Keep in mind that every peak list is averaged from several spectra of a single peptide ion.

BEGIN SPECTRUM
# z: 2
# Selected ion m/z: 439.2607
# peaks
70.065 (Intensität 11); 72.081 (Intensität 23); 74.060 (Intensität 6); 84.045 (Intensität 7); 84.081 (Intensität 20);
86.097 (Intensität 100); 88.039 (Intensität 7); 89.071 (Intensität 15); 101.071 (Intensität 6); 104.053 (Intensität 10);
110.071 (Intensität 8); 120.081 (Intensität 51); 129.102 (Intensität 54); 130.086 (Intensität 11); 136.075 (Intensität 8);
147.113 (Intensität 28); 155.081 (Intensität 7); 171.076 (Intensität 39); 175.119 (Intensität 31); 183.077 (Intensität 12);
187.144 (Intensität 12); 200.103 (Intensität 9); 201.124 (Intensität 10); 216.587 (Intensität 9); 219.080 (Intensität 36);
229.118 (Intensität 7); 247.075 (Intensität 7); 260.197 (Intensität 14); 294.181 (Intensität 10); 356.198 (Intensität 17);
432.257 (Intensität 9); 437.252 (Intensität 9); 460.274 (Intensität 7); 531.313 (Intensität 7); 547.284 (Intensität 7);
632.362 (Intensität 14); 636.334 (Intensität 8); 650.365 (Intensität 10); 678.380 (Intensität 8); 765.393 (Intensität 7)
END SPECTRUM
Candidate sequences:
1) KAFAEAIK, 99%
Elemental formula: C41H68N10O11
Fragment assignments: 86.097 -> immonium L/I, 129.102 -> y1-H2O, 120.081 -> immonium F, 147.113 -> y1, 84.081 -> immonium K-NH3, 260.197 -> y2, 130.086 -> y1-NH3, 678.380 -> y6, 531.313 -> y5, 460.274 -> y4, 84.045 -> immonium E-H2O, 547.284 -> b5

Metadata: The biological material was derived from Escherichia coli. How were the ions fragmented? By HCD.